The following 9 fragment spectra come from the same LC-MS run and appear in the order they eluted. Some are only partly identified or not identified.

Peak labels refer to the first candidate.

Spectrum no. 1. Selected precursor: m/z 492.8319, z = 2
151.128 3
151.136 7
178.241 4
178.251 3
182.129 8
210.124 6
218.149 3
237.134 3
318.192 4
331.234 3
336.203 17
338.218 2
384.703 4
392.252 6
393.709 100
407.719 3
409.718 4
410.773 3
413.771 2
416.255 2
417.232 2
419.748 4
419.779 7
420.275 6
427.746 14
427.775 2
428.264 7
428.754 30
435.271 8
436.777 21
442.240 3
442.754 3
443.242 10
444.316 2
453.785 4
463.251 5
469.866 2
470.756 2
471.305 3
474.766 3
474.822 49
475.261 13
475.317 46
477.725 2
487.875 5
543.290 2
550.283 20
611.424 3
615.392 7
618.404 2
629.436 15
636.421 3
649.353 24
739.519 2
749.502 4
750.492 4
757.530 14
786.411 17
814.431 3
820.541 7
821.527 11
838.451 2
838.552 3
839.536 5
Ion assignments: 210.124 [b2-18], 218.149 [y2], 331.234 [y3], 338.218 [b3-18], 410.773 [b8-18^2], 419.779 [b8^2], 444.316 [y4], 629.436 [y6], 636.421 [b6-18], 749.502 [b7-18], 750.492 [b7-17], 757.530 [y7], 820.541 [b8-18], 821.527 [b8-17], 838.552 [b8]
Match: QVKGKILAK, very likely, 90%

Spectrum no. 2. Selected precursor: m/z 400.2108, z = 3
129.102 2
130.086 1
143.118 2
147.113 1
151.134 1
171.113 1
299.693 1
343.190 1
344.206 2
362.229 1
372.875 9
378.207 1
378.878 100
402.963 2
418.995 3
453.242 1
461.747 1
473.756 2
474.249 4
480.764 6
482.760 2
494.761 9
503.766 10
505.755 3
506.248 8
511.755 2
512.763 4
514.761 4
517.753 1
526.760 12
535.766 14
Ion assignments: 129.102 [y1-18], 130.086 [y1-17], 143.118 [a2], 147.113 [y1], 171.113 [b2], 344.206 [b6^2], 378.878 [p-64^3], 453.242 [b8^2], 482.760 [y8-64^2], 505.755 [y8-18^2], 506.248 [y8-17^2], 514.761 [y8^2], 517.753 [b9-18^2], 526.760 [b9^2]
Match: AVFRGRMSM[+15.9949]K, likely, 75%; alternatively AVFRGRM[+15.9949]SMK, long shot, 15%

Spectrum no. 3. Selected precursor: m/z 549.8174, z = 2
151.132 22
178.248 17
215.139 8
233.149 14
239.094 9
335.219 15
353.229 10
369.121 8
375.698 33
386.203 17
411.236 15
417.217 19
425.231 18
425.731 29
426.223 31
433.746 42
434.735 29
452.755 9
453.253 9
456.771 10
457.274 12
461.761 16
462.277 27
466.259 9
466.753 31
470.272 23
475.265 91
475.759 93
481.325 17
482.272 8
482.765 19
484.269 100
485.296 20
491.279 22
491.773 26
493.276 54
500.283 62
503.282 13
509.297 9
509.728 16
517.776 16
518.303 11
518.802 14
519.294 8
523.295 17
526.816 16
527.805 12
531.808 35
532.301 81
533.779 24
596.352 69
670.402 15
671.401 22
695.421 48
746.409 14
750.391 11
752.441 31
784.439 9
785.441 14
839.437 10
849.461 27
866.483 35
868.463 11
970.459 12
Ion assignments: 215.139 [y2-18], 233.149 [y2], 335.219 [b3-18], 353.229 [b3], 425.231 [b10-17^2], 433.746 [b10^2], 475.265 [b11-18^2], 475.759 [b11-17^2], 484.269 [b11^2], 491.279 [y11-18^2], 491.773 [y11-17^2], 500.283 [y11^2], 503.282 [y6], 596.352 [b6], 746.409 [y9], 849.461 [b10-17], 866.483 [b10]
Match: VPRTAAGGVGTL, very likely, 90%

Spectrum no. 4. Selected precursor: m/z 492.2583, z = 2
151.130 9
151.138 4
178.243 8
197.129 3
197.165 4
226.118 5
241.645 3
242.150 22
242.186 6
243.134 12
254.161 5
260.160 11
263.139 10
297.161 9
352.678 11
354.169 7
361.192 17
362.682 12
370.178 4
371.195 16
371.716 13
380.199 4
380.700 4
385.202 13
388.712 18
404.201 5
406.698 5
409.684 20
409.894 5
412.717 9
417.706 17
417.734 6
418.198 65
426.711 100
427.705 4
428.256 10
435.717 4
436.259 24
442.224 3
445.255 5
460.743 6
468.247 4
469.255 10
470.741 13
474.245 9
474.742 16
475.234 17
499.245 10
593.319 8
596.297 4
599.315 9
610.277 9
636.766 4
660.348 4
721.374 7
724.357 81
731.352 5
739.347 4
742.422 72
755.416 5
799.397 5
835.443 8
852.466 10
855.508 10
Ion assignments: 226.118 [PQ internal], 242.150 [y2-18], 243.134 [y2-17], 254.161 [PR internal], 260.160 [y2], 354.169 [b7-17^2], 362.682 [b7^2], 371.195 [y3-17], 385.202 [b3], 417.706 [b8-18^2], 418.198 [b8-17^2], 426.711 [b8^2], 442.224 [b4], 468.247 [y4-17], 499.245 [b5], 593.319 [PRGGPQ internal], 596.297 [b6], 599.315 [y6], 724.357 [b7], 755.416 [y7], 835.443 [y8-17], 852.466 [y8]
Match: MPRGGPQQL, near certain, 99%

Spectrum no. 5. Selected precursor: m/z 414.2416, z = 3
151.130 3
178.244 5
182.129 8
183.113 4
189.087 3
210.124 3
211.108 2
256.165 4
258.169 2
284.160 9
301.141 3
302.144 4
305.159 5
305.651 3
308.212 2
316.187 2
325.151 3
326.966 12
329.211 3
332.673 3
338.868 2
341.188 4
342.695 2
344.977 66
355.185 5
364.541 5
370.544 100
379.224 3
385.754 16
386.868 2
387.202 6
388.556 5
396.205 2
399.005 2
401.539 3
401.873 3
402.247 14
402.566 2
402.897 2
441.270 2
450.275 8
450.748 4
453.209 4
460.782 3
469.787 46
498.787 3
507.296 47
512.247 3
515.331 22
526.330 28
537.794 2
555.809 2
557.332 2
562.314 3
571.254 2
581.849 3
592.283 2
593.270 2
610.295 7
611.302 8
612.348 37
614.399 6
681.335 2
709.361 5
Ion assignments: 210.124 [b2-18], 211.108 [b2-17], 258.169 [y4^2], 305.159 [b5-18^2], 305.651 [b5-17^2], 325.151 [b3-17], 355.185 [b6-17^2], 385.754 [y6^2], 402.247 [y3], 441.270 [y7-18^2], 450.275 [y7^2], 453.209 [b4-18], 498.787 [y8-17^2], 507.296 [y8^2], 515.331 [y4], 610.295 [b5-17], 614.399 [y5], 709.361 [b6-17]
Match: QVNERVLNRL, near certain, 99%

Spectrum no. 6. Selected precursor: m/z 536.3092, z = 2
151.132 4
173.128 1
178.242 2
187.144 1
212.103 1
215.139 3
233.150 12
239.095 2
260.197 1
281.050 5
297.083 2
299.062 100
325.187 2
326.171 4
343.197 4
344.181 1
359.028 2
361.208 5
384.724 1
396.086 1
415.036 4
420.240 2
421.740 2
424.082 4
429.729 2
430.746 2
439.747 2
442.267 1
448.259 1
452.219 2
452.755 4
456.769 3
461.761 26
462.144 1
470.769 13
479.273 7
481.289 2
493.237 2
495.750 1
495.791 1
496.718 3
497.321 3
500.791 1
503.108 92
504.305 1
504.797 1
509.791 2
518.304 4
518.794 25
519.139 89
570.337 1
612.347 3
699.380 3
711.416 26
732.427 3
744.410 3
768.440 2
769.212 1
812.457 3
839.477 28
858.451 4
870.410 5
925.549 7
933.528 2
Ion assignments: 215.139 [y2-18], 233.150 [y2], 343.197 [y3-18], 344.181 [y3-17], 361.208 [y3], 420.240 [b8^2], 442.267 [y4-18], 461.761 [b9-18^2], 470.769 [b9^2], 500.791 [y9^2], 612.347 [b6], 711.416 [b7], 839.477 [b8]
Match: APRTVSVQTL, near certain, 99%

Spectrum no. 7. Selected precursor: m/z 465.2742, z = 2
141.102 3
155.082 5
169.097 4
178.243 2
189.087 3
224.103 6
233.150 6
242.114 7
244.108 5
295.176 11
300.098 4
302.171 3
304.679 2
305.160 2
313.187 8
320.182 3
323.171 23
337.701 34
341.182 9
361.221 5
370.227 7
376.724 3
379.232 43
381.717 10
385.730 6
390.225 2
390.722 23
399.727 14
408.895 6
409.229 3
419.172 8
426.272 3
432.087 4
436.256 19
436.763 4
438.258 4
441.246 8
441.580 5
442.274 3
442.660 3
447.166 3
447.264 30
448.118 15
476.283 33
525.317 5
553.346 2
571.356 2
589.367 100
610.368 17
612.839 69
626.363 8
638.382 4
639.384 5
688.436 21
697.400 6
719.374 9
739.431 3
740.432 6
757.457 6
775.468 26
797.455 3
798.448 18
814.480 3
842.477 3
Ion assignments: 155.082 [b2], 189.087 [ST internal], 224.103 [b3-18], 233.150 [y2], 242.114 [b3], 302.171 [y3-18], 313.187 [a4], 320.182 [y3], 323.171 [b4-18], 341.182 [b4], 379.232 [y7-18^2], 390.722 [b8-18^2], 399.727 [b8^2], 436.256 [b5-18], 436.763 [y8^2], 476.283 [y4], 553.346 [PSVLR internal], 571.356 [y5-18], 589.367 [y5], 610.368 [b6], 688.436 [y6], 697.400 [b7], 757.457 [y7-18], 775.468 [y7], 798.448 [b8]
Match: GPSVLRSTL, near certain, 99%

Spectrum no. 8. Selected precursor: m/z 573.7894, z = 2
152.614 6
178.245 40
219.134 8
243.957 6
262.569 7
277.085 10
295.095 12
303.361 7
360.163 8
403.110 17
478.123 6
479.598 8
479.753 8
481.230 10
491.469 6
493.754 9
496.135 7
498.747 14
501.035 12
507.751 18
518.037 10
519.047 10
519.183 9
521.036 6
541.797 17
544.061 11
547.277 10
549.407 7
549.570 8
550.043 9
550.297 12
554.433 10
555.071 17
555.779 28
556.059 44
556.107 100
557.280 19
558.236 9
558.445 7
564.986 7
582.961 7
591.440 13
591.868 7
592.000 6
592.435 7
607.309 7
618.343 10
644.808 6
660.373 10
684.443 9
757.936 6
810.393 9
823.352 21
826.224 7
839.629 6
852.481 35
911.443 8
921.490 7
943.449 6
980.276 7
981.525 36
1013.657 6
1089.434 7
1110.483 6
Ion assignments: 277.085 [y2-18], 295.095 [y2], 823.352 [y8], 852.481 [b9], 981.525 [b10]
Match: IPIPSTGSVEM[+15.9949], very likely, 90%

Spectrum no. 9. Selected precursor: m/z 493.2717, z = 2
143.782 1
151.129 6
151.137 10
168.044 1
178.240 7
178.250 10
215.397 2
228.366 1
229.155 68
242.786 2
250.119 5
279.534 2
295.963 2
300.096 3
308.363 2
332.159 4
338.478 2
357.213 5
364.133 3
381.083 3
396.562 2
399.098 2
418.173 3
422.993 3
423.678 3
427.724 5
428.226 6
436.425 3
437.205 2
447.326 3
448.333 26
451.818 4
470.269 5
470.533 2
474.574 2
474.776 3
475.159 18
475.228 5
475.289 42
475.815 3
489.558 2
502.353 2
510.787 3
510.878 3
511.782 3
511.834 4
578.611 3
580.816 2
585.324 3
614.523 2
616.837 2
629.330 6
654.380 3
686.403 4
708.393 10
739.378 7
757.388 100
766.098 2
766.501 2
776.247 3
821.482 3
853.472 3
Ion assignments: 229.155 [y2], 332.159 [b3], 357.213 [y3], 629.330 [b6], 654.380 [y6], 739.378 [b7-18], 757.388 [b7]
Match: SPFPSLQPL, very likely, 85%

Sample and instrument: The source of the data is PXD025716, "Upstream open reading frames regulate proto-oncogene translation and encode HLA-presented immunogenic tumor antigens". Taxonomy: Homo sapiens. Sample conditions: material: CD34-enriched hematopoietic progenitor cells from mobilized blood; clinical group: benign (no hematological malignancy); extract: HLA class I peptides (W6/32 immunoaffinity); method: nano-LC-MS/MS, Orbitrap Fusion Lumos, CID, positive. Digestion protocol: none (no protease). Precursors were fragmented using CID.